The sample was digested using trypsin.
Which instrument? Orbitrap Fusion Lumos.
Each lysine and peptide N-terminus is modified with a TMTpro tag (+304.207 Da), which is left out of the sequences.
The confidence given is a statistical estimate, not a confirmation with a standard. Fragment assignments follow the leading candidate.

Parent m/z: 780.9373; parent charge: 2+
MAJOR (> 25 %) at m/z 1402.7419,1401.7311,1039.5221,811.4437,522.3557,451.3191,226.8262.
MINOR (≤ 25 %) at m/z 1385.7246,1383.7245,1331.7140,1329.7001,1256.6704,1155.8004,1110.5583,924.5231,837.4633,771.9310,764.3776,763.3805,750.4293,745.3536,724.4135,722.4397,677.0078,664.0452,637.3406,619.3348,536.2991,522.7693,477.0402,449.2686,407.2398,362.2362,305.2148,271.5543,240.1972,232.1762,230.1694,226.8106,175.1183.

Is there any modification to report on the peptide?
Negative.

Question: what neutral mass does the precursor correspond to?
1559.860 Da, found by subtracting 1.00728 from the m/z and multiplying the difference by 2.

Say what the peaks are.
m/z 451.32: y1
m/z 522.36: y2
m/z 724.41: y4
m/z 811.44: y5
m/z 924.52: y6
m/z 362.24: b1
m/z 449.27: b2
m/z 536.30: b3
m/z 637.34: b4
m/z 750.43: b5
m/z 837.46: b6
m/z 1039.52: b8
m/z 1110.56: b9
m/z 619.33: b4-18
m/z 722.44: a5
m/z 771.93: p-18^2
m/z 305.21: whole tag

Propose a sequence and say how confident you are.
#1 GSSTLSSDAK (99%)

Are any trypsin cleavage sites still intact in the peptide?
None.